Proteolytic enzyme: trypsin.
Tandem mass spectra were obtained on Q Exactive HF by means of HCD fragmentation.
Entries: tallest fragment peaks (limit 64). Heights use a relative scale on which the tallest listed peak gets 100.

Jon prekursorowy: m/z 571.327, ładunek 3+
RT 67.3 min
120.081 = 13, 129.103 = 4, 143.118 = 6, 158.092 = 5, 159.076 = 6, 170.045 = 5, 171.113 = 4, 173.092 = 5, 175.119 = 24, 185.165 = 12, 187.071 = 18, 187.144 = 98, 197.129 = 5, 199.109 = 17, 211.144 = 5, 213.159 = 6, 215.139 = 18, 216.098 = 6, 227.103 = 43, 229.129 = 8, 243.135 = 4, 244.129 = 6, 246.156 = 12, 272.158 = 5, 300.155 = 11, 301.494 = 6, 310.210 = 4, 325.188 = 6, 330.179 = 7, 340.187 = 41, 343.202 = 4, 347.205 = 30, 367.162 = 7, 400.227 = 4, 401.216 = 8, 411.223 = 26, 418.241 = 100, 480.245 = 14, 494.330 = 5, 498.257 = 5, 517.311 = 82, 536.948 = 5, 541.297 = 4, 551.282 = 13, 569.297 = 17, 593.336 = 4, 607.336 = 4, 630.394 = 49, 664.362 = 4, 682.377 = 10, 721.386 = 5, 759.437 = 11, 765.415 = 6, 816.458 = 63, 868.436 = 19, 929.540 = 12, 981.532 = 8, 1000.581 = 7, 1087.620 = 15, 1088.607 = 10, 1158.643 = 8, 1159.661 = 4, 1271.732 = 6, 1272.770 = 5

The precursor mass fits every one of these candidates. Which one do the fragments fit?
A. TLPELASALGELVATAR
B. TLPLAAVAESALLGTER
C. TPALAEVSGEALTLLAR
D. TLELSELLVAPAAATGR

A: TLPELASALGELVATAR.

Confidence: very strong
Peak labels:
mz,ion
175.119,y1
246.156,y2
347.205,y3
418.241,y4
517.311,y5
630.394,y6
759.437,y7
816.458,y8
929.540,y9
1000.581,y10
1087.620,y11
1158.643,y12
1271.732,y13
215.139,b2
158.092,y1-NH3
229.129,y2-NH3
330.179,y3-NH3
400.227,y4-H2O
401.216,y4-NH3
197.129,b2-H2O
765.415,b8-H2O
187.144,a2
143.118,internal LG-CO
159.076,internal AS
171.113,internal LG
173.092,internal AT
185.165,internal LV-CO
187.071,internal GE
199.109,internal PE-CO
211.144,internal LP
213.159,internal LV
227.103,internal PE
243.135,internal EL
244.129,internal ATA
272.158,internal LAS
300.155,internal LGE
340.187,internal LPE
411.223,internal PELA
498.257,internal PELAS
569.297,internal PELASA